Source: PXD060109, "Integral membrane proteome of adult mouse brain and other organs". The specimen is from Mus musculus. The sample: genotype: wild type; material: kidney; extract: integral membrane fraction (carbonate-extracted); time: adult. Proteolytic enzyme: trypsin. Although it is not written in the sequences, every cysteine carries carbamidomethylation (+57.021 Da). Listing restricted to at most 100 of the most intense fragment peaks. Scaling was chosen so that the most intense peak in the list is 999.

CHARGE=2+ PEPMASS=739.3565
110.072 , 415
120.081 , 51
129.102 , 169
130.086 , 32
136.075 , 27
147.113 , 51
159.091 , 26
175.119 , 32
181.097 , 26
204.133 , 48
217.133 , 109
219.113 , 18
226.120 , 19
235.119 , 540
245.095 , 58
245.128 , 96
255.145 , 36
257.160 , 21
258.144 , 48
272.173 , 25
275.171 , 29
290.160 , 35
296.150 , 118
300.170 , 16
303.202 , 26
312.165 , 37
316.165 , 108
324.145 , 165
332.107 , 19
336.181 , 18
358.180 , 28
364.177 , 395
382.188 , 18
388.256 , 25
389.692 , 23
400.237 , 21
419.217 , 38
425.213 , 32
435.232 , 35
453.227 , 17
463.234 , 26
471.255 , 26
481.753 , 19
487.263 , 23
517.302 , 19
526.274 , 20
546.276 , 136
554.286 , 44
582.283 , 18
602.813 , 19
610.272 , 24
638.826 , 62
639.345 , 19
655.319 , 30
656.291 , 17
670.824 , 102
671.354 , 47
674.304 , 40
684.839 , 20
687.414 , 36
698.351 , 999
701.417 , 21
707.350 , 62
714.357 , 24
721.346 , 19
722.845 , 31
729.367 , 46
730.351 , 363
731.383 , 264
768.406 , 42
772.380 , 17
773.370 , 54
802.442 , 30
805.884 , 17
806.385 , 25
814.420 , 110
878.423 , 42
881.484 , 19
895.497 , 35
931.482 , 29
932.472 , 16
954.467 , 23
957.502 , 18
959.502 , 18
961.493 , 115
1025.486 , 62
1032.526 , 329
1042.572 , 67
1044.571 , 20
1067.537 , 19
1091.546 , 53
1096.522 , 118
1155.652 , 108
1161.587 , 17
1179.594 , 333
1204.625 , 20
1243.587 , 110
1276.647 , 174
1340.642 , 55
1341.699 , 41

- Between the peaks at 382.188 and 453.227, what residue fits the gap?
  Gap of 71.039 observed, consistent with residue mass 71.037 for alanine (A).

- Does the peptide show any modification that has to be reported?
  Yes, it carries oxidation on M6.

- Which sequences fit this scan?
  HPFAFM(+15.99)PFSAGPR
Match probability: 99%

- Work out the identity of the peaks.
  imm H at 110.072, imm F at 120.081, y(1) at 175.119, internal AGP at 226.120, b(2) at 235.119, y(2)-17 at 255.145, y(2) at 272.173, y(3)-17 at 312.165, internal PFA at 316.165, b(3)-18 at 364.177, b(3) at 382.188, y(4) at 400.237, b(4) at 453.227, internal PFAF at 463.234, y(5) at 487.263, b(5)-18 at 582.283, internal PFAFM(+15.99) at 610.272, y(12)-64^2 at 638.826, y(12)^2 at 670.824, y(7)-17 at 714.357, prec-18^2 at 730.351, y(7) at 731.383, y(8)-64 at 814.420, y(8) at 878.423, y(9)-64 at 961.493, y(9) at 1025.486, y(10)-64 at 1032.526, y(10) at 1096.522, y(11)-64 at 1179.594, y(11) at 1243.587, y(12)-64 at 1276.647, y(12) at 1340.642
Apparently also in the isolation window: HWLFGHALEIQK (2+, m/z 739.90): y(1) at 147.113, y(2) at 275.171, b(2) at 324.145, y(3) at 388.256, y(6) at 701.417, y(8) at 895.497, y(9) at 1042.572, b(9) at 1091.546, y(10) at 1155.652, b(10) at 1204.625